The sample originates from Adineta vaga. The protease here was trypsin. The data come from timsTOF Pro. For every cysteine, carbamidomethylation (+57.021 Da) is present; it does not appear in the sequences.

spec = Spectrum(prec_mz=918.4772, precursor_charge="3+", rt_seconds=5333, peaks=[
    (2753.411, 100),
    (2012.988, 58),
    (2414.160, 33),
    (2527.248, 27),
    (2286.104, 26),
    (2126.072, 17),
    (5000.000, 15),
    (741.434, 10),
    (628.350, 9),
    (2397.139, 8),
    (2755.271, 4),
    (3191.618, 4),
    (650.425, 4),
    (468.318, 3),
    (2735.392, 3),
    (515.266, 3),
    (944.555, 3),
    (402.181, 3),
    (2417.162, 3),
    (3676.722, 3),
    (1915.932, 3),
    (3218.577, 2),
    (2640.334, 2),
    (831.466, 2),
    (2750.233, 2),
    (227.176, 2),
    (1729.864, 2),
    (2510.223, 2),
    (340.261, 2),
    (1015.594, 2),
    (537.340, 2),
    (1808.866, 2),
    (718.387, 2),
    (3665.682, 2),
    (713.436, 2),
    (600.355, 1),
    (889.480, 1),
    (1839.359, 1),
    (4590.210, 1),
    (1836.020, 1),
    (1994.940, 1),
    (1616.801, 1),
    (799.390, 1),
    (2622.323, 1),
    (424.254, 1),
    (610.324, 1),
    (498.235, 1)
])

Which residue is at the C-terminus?
Residue: arginine (R).

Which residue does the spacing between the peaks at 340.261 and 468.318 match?
Gap: 128.057 | Match: glutamine (Q) | Residue mass: 128.059

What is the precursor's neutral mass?
That works out to 2752.410 Da: (m/z − 1.00728) × 3.

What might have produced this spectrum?
ILIQCIPGELSMDHTTILNSLQTR, 90%

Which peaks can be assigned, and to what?
227.176: b2 | 340.261: b3 | 402.181: internal IQC | 468.318: b4 | 515.266: internal LIQC | 600.355: a5 | 628.350: b5 | 713.436: a6 | 718.387: y6 | 741.434: b6 | 831.466: y7 | 944.555: y8 | 1616.801: y14 | 1729.864: y15 | 1915.932: y17 | 2012.988: y18 | 2126.072: y19 | 2286.104: y20 | 2397.139: y21-NH3 | 2414.160: y21 | 2510.223: y22-NH3 | 2527.248: y22 | 2622.323: y23-H2O | 2640.334: y23 | 2753.411: p

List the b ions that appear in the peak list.
b2, b3, b4, b5 and b6.

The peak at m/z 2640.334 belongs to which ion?
The ion y23 accounts for m/z 2640.334: the last 23 residues (LIQCIPGELSMDHTTILNSLQTR), charge 1+.